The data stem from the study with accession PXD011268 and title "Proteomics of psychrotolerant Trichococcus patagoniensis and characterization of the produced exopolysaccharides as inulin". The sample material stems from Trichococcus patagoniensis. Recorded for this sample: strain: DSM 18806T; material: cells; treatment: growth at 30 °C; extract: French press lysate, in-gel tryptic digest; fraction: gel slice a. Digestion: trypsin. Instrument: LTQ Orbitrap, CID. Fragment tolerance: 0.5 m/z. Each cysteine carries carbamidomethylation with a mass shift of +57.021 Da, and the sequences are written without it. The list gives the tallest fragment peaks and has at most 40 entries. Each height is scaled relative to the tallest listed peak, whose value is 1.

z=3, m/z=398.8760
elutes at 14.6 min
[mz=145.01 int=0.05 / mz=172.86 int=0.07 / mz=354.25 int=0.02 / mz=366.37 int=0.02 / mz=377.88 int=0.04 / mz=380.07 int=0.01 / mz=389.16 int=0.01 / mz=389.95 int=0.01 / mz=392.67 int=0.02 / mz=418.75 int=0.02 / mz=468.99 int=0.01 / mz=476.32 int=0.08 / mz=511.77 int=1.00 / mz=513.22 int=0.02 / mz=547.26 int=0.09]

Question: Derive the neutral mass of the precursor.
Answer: 1193.606 Da, obtained as 3 × (m/z − 1.00728).

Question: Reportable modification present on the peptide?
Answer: No modifications to list.

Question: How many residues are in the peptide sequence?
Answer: It contains 11 residues.

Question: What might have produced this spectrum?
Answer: TAADEYAIKGR (confidence 99%)

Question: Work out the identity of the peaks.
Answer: y9^2 511.77 | y10^2 547.26 | y8^2 476.32 | b2 172.86 | a2 145.01